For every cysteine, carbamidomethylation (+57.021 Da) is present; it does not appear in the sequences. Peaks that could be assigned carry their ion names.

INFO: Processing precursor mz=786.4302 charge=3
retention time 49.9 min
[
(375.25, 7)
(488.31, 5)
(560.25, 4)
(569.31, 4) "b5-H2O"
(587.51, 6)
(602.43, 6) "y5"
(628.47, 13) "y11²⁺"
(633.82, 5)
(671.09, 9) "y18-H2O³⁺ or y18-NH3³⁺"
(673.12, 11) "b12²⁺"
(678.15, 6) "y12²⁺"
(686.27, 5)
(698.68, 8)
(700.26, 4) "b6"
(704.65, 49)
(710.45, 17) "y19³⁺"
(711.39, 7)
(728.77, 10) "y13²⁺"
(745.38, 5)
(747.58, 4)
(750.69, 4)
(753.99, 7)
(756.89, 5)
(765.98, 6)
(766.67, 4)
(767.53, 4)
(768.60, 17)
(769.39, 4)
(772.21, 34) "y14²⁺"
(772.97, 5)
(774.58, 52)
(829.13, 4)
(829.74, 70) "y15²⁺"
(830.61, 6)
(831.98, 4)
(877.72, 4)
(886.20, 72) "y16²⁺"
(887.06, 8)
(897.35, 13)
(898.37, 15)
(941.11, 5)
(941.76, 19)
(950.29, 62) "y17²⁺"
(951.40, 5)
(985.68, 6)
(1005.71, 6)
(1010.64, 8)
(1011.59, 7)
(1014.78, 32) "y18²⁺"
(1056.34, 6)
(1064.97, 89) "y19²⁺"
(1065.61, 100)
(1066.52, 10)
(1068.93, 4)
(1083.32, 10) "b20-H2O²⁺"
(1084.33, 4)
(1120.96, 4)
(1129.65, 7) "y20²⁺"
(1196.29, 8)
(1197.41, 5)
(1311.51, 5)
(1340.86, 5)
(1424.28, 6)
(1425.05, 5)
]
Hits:
#1 VETEQLDSTVLENALIEAVKR (confidence 99%)
Precursor mass error: +8.6 ppm
Cleavages seen: 12 of 20
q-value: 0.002
Neutral mass: 2356.269 Da
Termini: one end was not made by the enzyme
Order taken from the database: L11-E12, N13-I16, E17-R21

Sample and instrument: Species in the dataset: Acetobacterium wieringae and Anaerotignum neopropionicum DSM 3847. The sample: strain: Acetobacterium wieringae strain JM + Anaerotignum neopropionicum DSM 3847; material: cell pellet; treatment: carbon monoxide with 20 mM acetate; medium: basal medium with 1 mM formate, 0.1 g/L yeast extract, 20 mM acetate, CO/N2/CO2 (50:30:20) headspace; time: day 15; extract: SDS lysate, in-gel trypsin digest; fraction: gel slice 3. Proteolysis was carried out with trypsin. MS2 spectra: CID, acquired on LTQ Orbitrap. MS2 resolution: low (0.5 m/z tolerance).